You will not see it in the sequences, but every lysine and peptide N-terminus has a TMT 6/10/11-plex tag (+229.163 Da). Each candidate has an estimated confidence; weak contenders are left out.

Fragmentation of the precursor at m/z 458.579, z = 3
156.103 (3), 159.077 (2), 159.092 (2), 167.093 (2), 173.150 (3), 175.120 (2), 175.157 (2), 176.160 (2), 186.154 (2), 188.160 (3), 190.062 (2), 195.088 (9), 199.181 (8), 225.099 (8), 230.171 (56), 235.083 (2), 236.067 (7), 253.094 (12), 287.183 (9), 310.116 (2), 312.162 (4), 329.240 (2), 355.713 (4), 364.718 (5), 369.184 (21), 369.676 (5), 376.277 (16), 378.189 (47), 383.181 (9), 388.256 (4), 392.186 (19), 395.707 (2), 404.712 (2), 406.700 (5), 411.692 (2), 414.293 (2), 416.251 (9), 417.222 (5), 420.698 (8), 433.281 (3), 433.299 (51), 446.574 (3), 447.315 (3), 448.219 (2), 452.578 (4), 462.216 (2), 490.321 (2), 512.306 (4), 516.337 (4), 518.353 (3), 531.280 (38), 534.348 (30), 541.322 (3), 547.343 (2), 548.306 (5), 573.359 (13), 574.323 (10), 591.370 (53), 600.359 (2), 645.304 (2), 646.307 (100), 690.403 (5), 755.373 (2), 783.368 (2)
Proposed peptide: WDDHGTGK
Confidence: almost certain, 99%
Modifications: only the fixed ones; Calculated monoisotopic mass: 1372.7141 Da; Share of listed intensity explained: 73%; Residues whose order the peaks leave open: none
Annotation:
156.103 3 unassigned
159.077 2 int(GT)
159.092 2 imm(W)
167.093 2 int(HG-CO)
173.150 3 unassigned
175.120 2 unassigned
175.157 2 unassigned
176.160 2 unassigned
186.154 2 unassigned
188.160 3 unassigned
190.062 2 unassigned
195.088 9 int(HG)
199.181 8 unassigned
225.099 8 int(DH-CO)
230.171 56 intact tag
235.083 2 unassigned
236.067 7 unassigned
253.094 12 int(DH)
287.183 9 y4-H2O^2
310.116 2 int(DHG)
312.162 4 unassigned
329.240 2 unassigned
355.713 4 y5-H2O^2
364.718 5 y5^2
369.184 21 unassigned
369.676 5 unassigned
376.277 16 y1
378.189 47 unassigned
383.181 9 b4-H2O^2
388.256 4 a1
392.186 19 b4^2
395.707 2 unassigned
404.712 2 unassigned
406.700 5 unassigned
411.692 2 b5-H2O^2
414.293 2 unassigned
416.251 9 b1
417.222 5 unassigned
420.698 8 b5^2
433.281 3 unassigned
433.299 51 y2
446.574 3 unassigned
447.315 3 unassigned
448.219 2 unassigned
452.578 4 precursor-H2O^3
462.216 2 b6-H2O^2
490.321 2 unassigned
512.306 4 unassigned
516.337 4 y3-H2O
518.353 3 unassigned
531.280 38 b2
534.348 30 y3
541.322 3 unassigned
547.343 2 unassigned
548.306 5 unassigned
573.359 13 y4-H2O
574.323 10 unassigned
591.370 53 y4
600.359 2 unassigned
645.304 2 unassigned
646.307 100 b3
690.403 5 unassigned
755.373 2 a4
783.368 2 b4

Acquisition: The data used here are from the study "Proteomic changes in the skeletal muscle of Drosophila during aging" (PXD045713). Source organism: Drosophila melanogaster. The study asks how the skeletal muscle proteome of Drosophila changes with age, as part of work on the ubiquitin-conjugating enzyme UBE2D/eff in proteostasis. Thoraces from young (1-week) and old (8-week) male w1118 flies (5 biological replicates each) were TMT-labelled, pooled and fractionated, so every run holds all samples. Conditions of this sample: run type: fraction series; strain: w1118; material: thorax (skeletal muscle), male; mixed conditions: age 1 week and 8 weeks; fraction: 14. Protease used: trypsin. Instrument = Orbitrap Fusion; fragmentation = HCD.